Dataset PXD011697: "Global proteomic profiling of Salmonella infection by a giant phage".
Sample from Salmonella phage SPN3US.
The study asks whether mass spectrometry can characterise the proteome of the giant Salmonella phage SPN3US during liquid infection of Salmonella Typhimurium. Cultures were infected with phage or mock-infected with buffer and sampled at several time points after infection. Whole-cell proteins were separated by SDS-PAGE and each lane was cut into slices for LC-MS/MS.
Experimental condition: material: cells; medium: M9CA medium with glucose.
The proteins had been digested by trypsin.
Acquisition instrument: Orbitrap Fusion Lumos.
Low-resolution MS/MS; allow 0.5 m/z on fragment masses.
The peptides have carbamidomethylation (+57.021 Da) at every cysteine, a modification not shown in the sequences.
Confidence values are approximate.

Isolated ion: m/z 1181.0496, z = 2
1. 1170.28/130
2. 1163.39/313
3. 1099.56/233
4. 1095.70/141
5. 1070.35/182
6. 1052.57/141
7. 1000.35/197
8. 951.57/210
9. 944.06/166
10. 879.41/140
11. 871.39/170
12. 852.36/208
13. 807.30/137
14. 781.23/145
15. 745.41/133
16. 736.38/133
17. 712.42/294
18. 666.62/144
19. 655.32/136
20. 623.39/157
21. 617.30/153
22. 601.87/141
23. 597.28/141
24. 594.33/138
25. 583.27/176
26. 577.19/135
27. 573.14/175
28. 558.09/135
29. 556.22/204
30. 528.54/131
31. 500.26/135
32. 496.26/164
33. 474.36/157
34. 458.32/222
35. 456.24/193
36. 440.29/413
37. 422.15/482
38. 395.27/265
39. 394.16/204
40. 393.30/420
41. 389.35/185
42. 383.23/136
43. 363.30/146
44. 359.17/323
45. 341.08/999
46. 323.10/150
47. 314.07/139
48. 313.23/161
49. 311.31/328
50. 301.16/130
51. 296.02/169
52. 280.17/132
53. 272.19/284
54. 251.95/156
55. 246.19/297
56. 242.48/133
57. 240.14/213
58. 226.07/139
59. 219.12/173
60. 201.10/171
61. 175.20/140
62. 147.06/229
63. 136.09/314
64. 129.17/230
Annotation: 147.06 = y1; 246.19 = y2; 393.30 = y3; 556.22 = y4; 655.32 = y5; 1052.57 = y18++; 359.17 = b4; 458.32 = b5; 736.38 = b7; 951.57 = b9; 129.17 = y1-H2O; 240.14 = b3-H2O; 341.08 = b4-H2O; 440.29 = b5-H2O; 136.09 = imm. Y
Call: GTVTVYDSQGNAHDM(ox)NVYFVK
Estimated probability: 0.99
Modifications: oxidation on M15 | Calculated mass: 2360.0743 Da | Mass error: +4.4 ppm | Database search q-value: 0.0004 | Measured neutral mass: 2360.085 Da | Residues the ladder does not order: G1-V3, Y6-D7, S8-Q9, G10-N16